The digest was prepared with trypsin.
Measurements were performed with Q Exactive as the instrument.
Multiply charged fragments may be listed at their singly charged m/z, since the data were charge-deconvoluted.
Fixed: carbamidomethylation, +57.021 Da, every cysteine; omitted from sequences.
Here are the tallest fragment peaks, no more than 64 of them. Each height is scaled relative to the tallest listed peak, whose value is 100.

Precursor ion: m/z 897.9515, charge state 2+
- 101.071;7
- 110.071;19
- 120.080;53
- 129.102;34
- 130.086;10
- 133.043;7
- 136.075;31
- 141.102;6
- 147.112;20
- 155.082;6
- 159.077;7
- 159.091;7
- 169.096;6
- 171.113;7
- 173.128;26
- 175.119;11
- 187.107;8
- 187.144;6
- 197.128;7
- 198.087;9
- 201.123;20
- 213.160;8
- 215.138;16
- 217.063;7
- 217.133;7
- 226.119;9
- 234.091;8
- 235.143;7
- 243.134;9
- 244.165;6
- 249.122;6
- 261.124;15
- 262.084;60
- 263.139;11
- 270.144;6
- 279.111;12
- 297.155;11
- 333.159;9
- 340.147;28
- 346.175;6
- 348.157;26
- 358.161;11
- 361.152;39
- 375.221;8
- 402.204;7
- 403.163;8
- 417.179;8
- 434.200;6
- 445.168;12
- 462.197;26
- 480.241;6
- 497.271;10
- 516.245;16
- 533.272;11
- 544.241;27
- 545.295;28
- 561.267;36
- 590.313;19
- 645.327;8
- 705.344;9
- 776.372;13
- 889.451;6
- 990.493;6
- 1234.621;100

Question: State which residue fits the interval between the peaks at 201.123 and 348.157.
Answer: That is a gap of 147.034, so it matches methionine (M) with oxidation (residue mass 147.035).

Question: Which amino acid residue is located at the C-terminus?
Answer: Lysine [K].

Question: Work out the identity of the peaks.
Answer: 1234.621 (y11) | 262.084 (internal M[Oxidation]N) | 120.080 (immonium F) | 361.152 (internal M[Oxidation]NV) | 561.267 (b5) | 129.102 (y1-H2O) | 544.241 (b5-NH3) | 462.197 (b4) | 173.128 (a2) | 348.157 (b3) | 201.123 (b2) | 147.112 (y1) | 590.313 (y5) | 215.138 (internal TL) | 261.124 (internal IM[Oxidation]) | 776.372 (y7) | 445.168 (b4-NH3) | 533.272 (a5) | 497.271 (b5-CH4SO) | 130.086 (y1-NH3) | 705.344 (y6) | 375.221 (y3) | 234.091 (internal M[Oxidation]N-CO) | 197.128 (internal VP) | 101.071 (immonium Q) | 889.451 (y8) | 346.175 (internal PFT) | 434.200 (a4) | 990.493 (y9) | 249.122 (internal FT) | 187.144 (internal TL-CO)

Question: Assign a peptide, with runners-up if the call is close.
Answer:
1. SIM[Oxidation]NVPFTLADSQLDK 99%

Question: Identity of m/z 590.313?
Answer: That peak, m/z 590.313, is y5: the last 5 residues (SQLDK), charge 1+.

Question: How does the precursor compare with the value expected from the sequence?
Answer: The computed m/z is 897.9508; the error is therefore +0.8 ppm.

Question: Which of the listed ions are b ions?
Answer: b2, b3, b4 and b5.